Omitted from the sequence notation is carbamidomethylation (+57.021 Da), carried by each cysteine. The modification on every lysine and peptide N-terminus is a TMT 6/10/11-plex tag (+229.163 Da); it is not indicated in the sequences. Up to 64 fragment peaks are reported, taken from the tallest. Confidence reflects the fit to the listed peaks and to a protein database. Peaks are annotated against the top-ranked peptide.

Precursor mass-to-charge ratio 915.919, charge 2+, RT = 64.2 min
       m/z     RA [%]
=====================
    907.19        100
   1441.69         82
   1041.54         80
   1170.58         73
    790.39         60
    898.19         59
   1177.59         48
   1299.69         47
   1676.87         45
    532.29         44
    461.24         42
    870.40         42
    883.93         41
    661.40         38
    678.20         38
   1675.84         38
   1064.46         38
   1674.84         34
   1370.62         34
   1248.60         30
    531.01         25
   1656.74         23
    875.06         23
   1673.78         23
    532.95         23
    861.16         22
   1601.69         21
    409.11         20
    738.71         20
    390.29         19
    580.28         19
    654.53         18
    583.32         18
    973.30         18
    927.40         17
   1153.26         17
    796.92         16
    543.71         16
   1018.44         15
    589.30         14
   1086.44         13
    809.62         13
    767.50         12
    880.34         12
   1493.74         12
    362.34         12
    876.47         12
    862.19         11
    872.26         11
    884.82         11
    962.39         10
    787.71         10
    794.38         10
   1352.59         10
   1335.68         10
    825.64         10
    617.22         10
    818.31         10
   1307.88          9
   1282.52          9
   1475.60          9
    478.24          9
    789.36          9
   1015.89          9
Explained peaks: 583.32 -> y5, 767.50 -> y7, 927.40 -> y8, 1041.54 -> y9, 1170.58 -> y10, 1299.69 -> y11, 1370.62 -> y12, 1441.69 -> y13, 390.29 -> b1, 461.24 -> b2, 532.29 -> b3, 661.40 -> b4, 790.39 -> b5, 1064.46 -> b7, 1177.59 -> b8, 1248.60 -> b9, 1335.68 -> b10, 1493.74 -> b12, 1656.74 -> b13, 478.24 -> y4-18, 1352.59 -> y12-18, 1475.60 -> b12-18, 362.34 -> a1, 876.47 -> a6, 907.19 -> parent-18^2+
Best match: CAAEENCLASSAYR [99%]
Mods: only the fixed ones; Elemental formula: C71[13C]4H120N21[15N]O27S2; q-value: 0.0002; Organism: Mus musculus

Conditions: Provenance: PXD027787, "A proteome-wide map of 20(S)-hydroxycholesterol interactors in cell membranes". In terms of species, the sample is from Mus musculus. Sample details: strain: NIH3T3; material: cell lysate; extract: biotinylated 20(S)-hydroxycholesterol probe pulldown; method: TMT6plex labelling, real-time search. Proteolytic enzyme: trypsin. Fragmented by CID. Low-resolution MS/MS; allow 0.5 m/z on fragment masses.